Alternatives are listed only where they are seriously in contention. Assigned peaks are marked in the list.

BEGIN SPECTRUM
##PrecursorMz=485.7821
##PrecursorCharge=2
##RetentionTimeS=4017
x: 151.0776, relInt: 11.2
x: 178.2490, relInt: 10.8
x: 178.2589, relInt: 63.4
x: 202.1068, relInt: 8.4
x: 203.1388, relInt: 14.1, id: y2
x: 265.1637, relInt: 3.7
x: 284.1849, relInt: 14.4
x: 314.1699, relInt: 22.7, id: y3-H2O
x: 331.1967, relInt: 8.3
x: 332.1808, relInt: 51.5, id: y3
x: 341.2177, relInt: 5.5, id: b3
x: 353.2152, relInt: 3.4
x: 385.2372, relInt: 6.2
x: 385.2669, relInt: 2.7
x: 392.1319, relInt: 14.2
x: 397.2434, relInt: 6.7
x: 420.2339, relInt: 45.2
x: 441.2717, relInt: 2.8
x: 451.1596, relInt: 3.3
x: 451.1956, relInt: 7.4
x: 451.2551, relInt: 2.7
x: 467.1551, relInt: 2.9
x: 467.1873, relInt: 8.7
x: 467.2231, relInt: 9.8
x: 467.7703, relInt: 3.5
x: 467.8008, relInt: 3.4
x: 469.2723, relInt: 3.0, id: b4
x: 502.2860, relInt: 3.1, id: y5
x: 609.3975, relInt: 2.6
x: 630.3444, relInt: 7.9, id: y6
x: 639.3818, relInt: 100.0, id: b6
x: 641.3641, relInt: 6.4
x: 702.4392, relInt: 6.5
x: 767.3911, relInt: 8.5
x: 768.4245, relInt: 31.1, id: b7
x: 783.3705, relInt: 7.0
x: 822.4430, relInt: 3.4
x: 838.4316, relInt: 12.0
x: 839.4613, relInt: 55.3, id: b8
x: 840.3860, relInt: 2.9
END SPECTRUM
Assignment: QVIQGLEAL - favoured / IGGINIAEAL - outside chance
More than one peptide fits the precursor and some of the fragments.
Measured neutral mass: 969.550 Da

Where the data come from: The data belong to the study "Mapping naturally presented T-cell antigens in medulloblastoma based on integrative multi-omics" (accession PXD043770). Species sampled: Homo sapiens. Conditions of this sample: material: brain tumor tissue; clinical group: medulloblastoma; extract: HLA class I immunoprecipitation (W6/32). Data were acquired on peptides that had not been treated with a protease. Instrument: Orbitrap Fusion Lumos; fragmentation: CID.